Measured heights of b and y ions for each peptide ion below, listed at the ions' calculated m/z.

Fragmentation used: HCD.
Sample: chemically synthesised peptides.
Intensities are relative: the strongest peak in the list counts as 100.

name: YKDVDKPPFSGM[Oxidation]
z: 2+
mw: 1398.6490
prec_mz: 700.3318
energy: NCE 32
mz: [166.053,223.075,292.166,310.107,407.193,457.175,506.261,554.228,617.809,618.800,621.288,651.281,749.383,779.376,846.436,894.403,993.471,1108.498,1177.589,1234.610,1236.593]
i: [15,11,30,9,25,2,9,11,1,21,12,100,13,14,3,22,17,51,3,3,1]
label: ["y1","y2","b2","y3","b3","y4","b4","y5","b11++","y11++","b5","y6","b6","y7","b7","y8","y9","y10","b10","b11","y11"]

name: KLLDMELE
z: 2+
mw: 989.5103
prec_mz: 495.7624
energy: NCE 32
mz: [148.060,242.186,261.145,355.270,470.297,601.338,730.380,843.464]
i: [100,4,33,12,21,18,86,25]
label: ["y1","b2","y2","b3","b4","b5","b6","b7"]

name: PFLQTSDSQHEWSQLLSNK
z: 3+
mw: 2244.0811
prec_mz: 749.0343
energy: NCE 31
mz: [147.113,245.128,261.156,348.188,358.213,461.272,486.271,571.267,574.356,587.319,621.317,635.789,702.414,728.863,772.344,786.376,789.446,829.892,836.374,876.410,880.416,892.916,944.445,975.526,992.974,1000.987,1004.468,1074.521,1104.568]
i: [12,100,25,52,24,25,12,4,14,2,12,15,5,12,2,4,21,15,10,2,33,4,20,25,2,37,2,14,16]
label: ["y1","b2","y2","y3","b3","y4","b4","b10++","y5","b5","y10++","b11++","y6","y12++","b13++","y13++","y7","y14++","b14++","b8","y15++","b15++","y16++","y8","b17++","y17++","b9","y18++","y9"]